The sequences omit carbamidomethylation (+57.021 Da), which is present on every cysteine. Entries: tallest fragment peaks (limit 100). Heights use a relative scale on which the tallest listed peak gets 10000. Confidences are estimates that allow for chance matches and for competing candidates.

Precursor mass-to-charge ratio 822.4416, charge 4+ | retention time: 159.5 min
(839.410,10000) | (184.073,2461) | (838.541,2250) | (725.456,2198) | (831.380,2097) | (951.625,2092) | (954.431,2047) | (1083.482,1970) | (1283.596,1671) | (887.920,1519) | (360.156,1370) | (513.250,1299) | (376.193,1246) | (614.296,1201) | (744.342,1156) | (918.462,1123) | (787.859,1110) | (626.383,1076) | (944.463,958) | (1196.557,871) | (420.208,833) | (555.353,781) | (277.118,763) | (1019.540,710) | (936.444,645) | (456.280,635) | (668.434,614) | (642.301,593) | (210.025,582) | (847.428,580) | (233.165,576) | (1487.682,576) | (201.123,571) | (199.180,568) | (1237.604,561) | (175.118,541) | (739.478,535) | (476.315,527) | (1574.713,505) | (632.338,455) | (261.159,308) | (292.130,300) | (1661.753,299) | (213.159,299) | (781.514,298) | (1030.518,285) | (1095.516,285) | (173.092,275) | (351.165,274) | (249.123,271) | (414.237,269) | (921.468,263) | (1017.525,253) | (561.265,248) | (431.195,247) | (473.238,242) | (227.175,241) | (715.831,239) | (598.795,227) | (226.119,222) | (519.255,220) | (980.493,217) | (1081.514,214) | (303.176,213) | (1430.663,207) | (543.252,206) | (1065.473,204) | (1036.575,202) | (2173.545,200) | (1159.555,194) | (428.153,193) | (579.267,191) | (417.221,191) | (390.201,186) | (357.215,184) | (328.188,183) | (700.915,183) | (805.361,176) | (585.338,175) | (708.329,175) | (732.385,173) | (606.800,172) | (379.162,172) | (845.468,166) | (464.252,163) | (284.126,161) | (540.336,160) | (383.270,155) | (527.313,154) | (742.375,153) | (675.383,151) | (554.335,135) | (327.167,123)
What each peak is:
- 175.118: y1 +R
- 376.193: y3 +SN
- 513.250: y4 +H
- 614.296: y5 +T
- 839.410: y7 +PQ
- 420.208: y7^2+
- 954.431: y8 +D
- 414.237: b4
- 527.313: b5 +L
- 626.383: b6 +V
- 739.478: b7 +I
- 292.130: int SGF
- 327.167: int PQT
- 328.188: int DLV
- 379.162: int SSGF
- 390.201: int LFE
- 456.280: int VKDL
Possible sequences:
1. AVKDLVILLFETALLSSGFSLDDPQTHSNR (90%)
Elemental formula: C147H236N38O47 | Theoretical neutral mass: 3285.7245 Da | Share of listed intensity explained: 33% | Cleavages seen: 10 of 29

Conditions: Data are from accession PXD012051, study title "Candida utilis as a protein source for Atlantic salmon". Source species: Salmo salar. Sample details: material: blood plasma. Digestion protease: trypsin. Run on Q Exactive.